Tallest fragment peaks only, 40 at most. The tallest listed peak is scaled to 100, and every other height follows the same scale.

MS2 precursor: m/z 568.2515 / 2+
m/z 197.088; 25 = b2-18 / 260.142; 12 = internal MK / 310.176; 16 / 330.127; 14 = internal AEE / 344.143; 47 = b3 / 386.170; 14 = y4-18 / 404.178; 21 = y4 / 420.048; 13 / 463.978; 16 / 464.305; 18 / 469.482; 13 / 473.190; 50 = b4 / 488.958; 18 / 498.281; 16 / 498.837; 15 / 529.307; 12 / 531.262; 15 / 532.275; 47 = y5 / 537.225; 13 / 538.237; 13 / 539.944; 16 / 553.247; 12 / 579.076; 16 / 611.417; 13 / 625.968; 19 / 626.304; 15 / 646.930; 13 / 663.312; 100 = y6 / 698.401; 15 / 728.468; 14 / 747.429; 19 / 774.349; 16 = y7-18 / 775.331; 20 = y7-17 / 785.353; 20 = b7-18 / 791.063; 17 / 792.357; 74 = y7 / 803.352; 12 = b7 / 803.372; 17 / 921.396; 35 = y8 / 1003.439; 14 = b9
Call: [Acetyl]-TAEEMKAAEN (prob. 99%)
Mods: acetylation on the N-terminus | Molecular formula: C45H74N12O20S | Calculated monoisotopic mass: 1134.4863 Da | Backbone bonds with an ion: 7 of 9 | Residues the ladder does not order: T1-A2, A8-E9

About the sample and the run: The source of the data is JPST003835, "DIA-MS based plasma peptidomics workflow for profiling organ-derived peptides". The sample was prepared from Mus musculus. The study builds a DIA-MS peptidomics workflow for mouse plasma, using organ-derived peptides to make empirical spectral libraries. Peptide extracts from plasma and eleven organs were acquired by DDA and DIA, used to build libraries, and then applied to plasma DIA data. The sample: material: kidney; extract: endogenous peptide extract. A protease was not used on the sample before the peptides were measured. Spectra were acquired on timsTOF HT.